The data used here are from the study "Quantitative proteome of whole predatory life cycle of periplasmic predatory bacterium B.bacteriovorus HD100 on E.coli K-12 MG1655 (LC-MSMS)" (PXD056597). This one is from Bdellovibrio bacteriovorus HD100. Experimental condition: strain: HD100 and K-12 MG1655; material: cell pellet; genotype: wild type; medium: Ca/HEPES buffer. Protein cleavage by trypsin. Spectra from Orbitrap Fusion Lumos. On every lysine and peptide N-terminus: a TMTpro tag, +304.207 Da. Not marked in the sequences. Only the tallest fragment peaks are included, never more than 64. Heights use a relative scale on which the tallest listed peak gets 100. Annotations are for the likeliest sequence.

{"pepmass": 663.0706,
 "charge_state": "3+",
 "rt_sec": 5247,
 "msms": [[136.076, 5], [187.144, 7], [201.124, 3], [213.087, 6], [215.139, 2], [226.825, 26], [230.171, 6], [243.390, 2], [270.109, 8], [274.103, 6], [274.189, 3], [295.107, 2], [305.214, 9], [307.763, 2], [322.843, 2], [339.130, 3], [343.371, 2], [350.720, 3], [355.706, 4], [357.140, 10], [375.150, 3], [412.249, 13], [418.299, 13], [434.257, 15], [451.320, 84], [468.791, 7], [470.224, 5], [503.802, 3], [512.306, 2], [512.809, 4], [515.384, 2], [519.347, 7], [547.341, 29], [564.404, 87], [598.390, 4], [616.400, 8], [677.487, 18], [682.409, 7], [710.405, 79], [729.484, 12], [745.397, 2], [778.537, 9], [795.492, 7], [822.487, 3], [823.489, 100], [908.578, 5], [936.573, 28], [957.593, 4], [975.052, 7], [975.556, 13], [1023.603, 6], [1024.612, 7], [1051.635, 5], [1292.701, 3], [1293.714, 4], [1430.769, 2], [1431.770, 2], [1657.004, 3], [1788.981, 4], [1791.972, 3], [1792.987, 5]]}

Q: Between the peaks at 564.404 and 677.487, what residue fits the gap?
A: The distance between the peaks is 113.083, which fits the residue mass of leucine or isoleucine (L/I), 113.084.

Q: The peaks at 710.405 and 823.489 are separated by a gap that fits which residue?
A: The gap equals 113.084 and corresponds to leucine or isoleucine (L/I), which has a residue mass of 113.084.

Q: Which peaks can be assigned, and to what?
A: 451.320: y1+ +K, 564.404: y2+ +L, 677.487: y3+ +L, 778.537: y4+ +T, 1051.635: y7+ +SGE, 434.257: b1+ +E, 547.341: b2+ +L, 710.405: b3+ +Y, 823.489: b4+ +L, 936.573: b5+ +I, 1023.603: b6+ +S, 1292.701: b9-H2O+, 519.347: a2+, 682.409: a3+, 795.492: a4+, 908.578: a5+, 187.144: internal-TL-CO, 201.124: internal-IS, 215.139: internal-TL, 274.103: internal-SGE, 375.150: internal-SGET, 136.076: imm. Y, 305.214: whole tag, 1024.612: b6+ M+1, 1293.714: b9-H2O+ M+1

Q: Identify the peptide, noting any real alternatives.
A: ELYLISGETLLK, 99%

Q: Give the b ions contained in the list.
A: b1, b2, b3, b4, b5 and b6.

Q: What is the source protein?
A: L,D-TPase catalytic domain-containing protein (Bd2061, Q6MLF0), residues 71 to 82.